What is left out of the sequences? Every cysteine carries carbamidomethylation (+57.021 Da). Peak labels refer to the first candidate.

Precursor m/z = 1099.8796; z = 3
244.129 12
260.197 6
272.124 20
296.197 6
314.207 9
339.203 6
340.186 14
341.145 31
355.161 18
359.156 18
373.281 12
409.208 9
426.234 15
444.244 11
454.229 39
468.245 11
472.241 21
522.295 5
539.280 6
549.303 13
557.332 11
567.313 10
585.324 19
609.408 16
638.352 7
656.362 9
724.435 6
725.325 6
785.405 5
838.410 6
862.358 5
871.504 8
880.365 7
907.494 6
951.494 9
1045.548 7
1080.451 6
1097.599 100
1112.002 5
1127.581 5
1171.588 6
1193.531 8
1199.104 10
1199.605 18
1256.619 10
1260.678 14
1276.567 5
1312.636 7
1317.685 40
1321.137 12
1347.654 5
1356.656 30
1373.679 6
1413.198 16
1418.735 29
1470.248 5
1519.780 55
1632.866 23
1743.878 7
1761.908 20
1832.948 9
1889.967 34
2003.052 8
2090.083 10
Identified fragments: a3 (244.129) | y2 (260.197) | b3 (272.124) | internal SLL-H2O (296.197) | internal SLL (314.207) | b4-H2O (341.145) | b4 (359.156) | y3 (373.281) | a5 (444.244) | b5-H2O (454.229) | b5 (472.241) | y9++ (549.303) | a6 (557.332) | b6-H2O (567.313) | b6 (585.324) | y5 (609.408) | b7-H2O (638.352) | b7 (656.362) | y6 (724.435) | internal PEFDHV (725.325) | b8 (785.405) | y7 (871.504) | y19++ (1045.548) | y9 (1097.599) | y22++ (1199.104) | y22++ 13C (1199.605) | y23++ (1256.619) | b13-H2O (1276.567) | y24-NH3++ (1312.636) | y11 (1317.685) | y24++ (1321.137) | y25-H2O++ (1347.654) | y25++ (1356.656) | y26++ (1413.198) | y12 (1418.735) | y13 (1519.780) | y14 (1632.866) | y15 (1761.908) | y16 (1832.948) | y17 (1889.967) | y18 (2003.052) | y19 (2090.083)
Sequence: DGVSLLAEDGSYSLGAEITTGYPEFDHVLLK isolated at M+1, strong, 90%
PTMs: none; Chemical formula: C148H226N34O51; Order not fixed by the main ion series: D1-V3, G10-Y12, G21-Y22, P23-E24, H27-V28, L30-K31

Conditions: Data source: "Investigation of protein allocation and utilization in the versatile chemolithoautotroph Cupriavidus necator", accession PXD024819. This one is from Cupriavidus necator H16. The sample: strain: H16 (DSM 428); genome: GCA_000009285.2; material: whole cells; setting: chemostat steady state; medium: minimal medium, ammonium limitation (fructose carbon source); dilution rate: 0.20 per hour. Enzyme used for proteolysis: trypsin. Tandem mass spectra were obtained on Q Exactive HF by means of HCD fragmentation.